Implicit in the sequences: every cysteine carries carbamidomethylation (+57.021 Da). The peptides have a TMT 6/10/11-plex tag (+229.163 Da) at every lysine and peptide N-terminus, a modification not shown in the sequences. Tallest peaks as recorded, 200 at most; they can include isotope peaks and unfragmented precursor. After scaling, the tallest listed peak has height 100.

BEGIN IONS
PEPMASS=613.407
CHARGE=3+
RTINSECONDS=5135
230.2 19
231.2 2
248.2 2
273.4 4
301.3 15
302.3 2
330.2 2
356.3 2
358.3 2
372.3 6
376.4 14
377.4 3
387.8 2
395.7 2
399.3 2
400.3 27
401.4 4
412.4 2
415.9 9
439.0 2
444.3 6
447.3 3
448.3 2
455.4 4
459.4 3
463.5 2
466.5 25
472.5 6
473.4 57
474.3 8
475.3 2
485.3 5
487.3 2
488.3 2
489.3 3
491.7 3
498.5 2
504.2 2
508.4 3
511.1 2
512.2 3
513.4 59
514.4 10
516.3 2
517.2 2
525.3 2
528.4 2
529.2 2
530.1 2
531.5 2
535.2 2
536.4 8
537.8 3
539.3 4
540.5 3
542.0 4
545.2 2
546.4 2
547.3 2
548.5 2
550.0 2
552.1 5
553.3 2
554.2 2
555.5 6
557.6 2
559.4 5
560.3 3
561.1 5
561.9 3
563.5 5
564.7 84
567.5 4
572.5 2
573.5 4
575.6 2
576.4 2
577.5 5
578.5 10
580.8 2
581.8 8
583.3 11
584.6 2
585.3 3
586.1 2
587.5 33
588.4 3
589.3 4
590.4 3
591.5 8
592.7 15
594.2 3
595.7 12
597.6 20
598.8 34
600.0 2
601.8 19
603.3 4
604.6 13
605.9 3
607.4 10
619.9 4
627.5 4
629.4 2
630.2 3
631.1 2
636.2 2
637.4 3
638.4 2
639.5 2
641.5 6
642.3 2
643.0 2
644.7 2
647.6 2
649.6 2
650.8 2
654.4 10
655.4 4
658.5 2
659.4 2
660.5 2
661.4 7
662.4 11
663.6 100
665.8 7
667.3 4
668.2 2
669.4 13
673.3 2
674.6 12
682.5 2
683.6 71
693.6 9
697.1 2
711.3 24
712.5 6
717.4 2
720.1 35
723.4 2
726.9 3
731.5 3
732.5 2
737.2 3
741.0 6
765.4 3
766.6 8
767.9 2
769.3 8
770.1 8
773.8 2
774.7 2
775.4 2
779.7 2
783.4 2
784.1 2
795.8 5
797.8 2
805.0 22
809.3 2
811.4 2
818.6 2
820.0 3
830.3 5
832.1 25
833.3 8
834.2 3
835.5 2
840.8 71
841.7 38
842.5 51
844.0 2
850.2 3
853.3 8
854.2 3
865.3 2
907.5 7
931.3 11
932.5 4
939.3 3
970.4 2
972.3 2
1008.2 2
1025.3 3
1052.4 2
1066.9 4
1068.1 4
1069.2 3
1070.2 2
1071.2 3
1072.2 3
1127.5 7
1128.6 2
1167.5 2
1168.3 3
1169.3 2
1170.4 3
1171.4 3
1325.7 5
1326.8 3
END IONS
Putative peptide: AVLPTPVTKPK 0.99
Modifications: only the fixed ones
Theoretical neutral mass: 1837.2009 Da
Matched intensity: 36%
Cleavages seen: 8 of 10
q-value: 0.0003
Protein: Lysine-specific demethylase PHF2 (PHF2, O75151)
Position in protein: 712-722
Species: Homo sapiens
Residues the ladder does not order: P4-T5, P6-V7
Matched peaks:
y1 376.4
y2 473.4
y3++ 415.9
y4++ 466.5
y6++ 564.7
y8++ 663.6
y9++ 720.1
b1 301.3
b2 400.3
b3 513.4
b9++ 683.6
b9-H2O++ 674.6
a2 372.3
p-H2O+++ 607.4
y1 13C 377.4
b2 13C 401.4
y2 13C 474.3
b3 13C 514.4

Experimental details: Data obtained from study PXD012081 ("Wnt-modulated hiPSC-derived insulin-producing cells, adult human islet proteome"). Source species: Homo sapiens. Digestion enzyme: trypsin. The mass spectrometer used was Orbitrap Fusion, with CID as the fragmentation method. The fragment scans are low resolution (about ±0.5 m/z).